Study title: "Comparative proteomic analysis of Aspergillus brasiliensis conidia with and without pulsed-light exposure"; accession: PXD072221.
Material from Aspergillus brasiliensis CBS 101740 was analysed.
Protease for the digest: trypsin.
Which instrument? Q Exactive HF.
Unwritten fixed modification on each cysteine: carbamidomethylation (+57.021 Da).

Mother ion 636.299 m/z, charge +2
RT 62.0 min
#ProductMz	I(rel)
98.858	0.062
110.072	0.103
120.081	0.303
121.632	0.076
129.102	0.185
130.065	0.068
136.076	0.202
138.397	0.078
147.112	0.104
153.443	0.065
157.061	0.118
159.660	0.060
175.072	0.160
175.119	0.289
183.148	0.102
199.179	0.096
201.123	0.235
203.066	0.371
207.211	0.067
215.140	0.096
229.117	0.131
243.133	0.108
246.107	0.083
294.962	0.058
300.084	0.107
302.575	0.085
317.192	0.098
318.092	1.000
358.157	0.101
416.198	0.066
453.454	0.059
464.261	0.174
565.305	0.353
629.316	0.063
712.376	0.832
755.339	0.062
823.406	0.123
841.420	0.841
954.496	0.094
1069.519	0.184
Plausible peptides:
#1 SDDLEFTFAAR - very strong
Modified residues: none
Elemental formula: C56H82N14O20
Calculated mass: 1270.5830 Da
Intensity explained: 75%
Bond coverage: 8 of 10
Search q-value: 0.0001
From protein: Prephenate dehydrogenase [NADP(+)] (ASPBRDRAFT_51846, A0A1L9UWX2)
Position in protein: 373-383
Organism: Aspergillus brasiliensis
Stretches of unproven order: S1-D2
Assigned peaks: y1 175.119, y3 317.192, y4 464.261, y5 565.305, y6 712.376, y7 841.420, y8 954.496, y9 1069.519, b2 203.066, b3 318.092, y7-18 823.406, b3-18 300.084, a2 175.072, internal-DL-28 201.123, internal-LE-28 215.140, internal-DL 229.117, internal-LE 243.133, internal-DLE 358.157, imm. F 120.081